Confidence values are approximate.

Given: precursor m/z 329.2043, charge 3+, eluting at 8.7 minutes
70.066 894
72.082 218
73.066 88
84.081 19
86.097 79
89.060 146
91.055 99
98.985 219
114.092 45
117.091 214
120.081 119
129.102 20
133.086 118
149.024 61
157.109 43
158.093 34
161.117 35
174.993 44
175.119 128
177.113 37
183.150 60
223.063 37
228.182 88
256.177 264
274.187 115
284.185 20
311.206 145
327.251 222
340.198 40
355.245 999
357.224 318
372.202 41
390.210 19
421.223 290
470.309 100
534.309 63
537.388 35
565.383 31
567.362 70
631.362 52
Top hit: RVVPIM[Oxidation]VR - 0.99
PTMs: oxidation on M6; Theoretical neutral mass: 984.5903 Da; Precursor error: +0.8 ppm; Matched intensity: 73%; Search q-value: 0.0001; Protein match: Ribonucleoside-diphosphate reductase subunit alpha (nrdA, P55982); Residues: 515-522; Species: Helicobacter pylori; Order taken from the database: R1-V2
Assigned peaks:
  70.066 imm(P)
  72.082 imm(V)
  86.097 imm(L/I)
  120.081 b2-NH3++
  157.109 y1-H2O
  158.093 y1-NH3
  175.119 y1
  228.182 a2
  256.177 b2
  274.187 y2
  327.251 a3
  355.245 b3
  357.224 y3-CH4SO
  421.223 y3
  470.309 y4-CH4SO
  534.309 y4
  537.388 a5
  565.383 b5
  567.362 y5-CH4SO
  631.362 y5

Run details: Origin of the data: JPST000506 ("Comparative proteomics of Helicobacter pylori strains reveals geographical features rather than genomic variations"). Recorded for this sample: organism: Helicobacter pylori. Protease used: trypsin.